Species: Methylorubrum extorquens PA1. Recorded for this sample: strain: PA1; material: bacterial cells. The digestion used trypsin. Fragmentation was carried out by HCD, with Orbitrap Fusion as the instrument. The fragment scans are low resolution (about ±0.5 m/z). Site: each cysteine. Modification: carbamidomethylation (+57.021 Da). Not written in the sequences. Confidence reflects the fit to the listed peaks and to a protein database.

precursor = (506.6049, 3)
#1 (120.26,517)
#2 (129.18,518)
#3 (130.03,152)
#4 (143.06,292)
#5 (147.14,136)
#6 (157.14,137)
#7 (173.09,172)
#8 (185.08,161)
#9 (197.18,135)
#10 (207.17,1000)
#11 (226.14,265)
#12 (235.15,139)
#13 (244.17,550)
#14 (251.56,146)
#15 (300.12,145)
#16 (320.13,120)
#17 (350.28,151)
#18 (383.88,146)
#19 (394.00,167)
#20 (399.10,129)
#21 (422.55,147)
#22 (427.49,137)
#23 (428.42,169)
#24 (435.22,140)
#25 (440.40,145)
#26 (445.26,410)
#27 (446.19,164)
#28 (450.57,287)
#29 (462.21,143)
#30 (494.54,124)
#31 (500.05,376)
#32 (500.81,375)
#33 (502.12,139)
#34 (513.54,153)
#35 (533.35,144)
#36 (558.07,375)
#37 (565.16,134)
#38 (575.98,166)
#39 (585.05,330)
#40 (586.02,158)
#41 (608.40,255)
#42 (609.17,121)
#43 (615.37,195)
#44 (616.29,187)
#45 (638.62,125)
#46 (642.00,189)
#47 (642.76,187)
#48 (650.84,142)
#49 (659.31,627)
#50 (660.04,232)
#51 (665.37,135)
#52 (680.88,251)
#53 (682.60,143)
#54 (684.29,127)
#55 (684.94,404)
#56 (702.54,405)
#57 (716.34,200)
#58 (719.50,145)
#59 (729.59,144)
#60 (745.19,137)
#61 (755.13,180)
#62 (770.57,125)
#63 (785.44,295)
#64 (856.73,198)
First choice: SFDPSKAFPTPVPK - 0.99
Molecular formula: C72H108N16O20; Backbone bonds with an ion: 6 of 13; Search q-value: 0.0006; Taxon: Methylorubrum extorquens
Peaks accounted for:
y1 147.14
y2 244.17
y4 440.40
y7 785.44
y11(2+) 585.05
b2 235.15
b3 350.28
y1-H2O 129.18
y2-H2O 226.14
a2 207.17
immonium F 120.26